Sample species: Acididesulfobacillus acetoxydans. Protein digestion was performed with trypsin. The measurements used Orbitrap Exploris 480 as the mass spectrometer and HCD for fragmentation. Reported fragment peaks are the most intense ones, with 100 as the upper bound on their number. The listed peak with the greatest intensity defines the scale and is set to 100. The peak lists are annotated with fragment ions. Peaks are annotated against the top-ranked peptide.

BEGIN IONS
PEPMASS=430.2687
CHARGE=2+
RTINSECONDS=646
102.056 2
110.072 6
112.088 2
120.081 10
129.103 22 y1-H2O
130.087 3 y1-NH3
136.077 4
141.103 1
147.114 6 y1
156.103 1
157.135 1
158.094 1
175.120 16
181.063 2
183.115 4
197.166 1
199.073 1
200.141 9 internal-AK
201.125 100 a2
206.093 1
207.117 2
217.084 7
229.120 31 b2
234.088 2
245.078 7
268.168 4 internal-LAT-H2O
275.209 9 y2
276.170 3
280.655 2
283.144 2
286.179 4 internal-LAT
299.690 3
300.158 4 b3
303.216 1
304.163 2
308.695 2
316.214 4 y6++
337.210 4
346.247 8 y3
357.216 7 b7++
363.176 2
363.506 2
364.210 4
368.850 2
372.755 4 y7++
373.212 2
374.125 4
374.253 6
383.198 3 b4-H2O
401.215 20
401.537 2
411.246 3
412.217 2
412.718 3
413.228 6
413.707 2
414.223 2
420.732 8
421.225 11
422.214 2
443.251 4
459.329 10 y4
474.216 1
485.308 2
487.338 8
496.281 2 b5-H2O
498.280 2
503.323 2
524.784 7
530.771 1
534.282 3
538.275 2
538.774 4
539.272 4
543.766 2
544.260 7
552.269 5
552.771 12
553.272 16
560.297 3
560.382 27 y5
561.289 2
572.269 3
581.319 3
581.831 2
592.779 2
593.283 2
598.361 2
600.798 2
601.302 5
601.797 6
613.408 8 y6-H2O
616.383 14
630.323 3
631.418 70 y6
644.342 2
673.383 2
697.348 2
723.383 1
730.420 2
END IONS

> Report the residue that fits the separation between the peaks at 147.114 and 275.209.
The residue mass of lysine (K) is 128.095, which matches the gap of 128.095.

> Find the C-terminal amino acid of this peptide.
K = lysine.

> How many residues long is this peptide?
8 residues.

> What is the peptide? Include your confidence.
{"DLATLAKK": 0.99}

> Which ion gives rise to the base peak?
The peak at m/z 201.125 is a2: the first 2 residues (DL), charge 1+, minus CO.

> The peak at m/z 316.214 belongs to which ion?
Peak at m/z 316.214, assigned y6++: the last 6 residues (ATLAKK), charge 2+.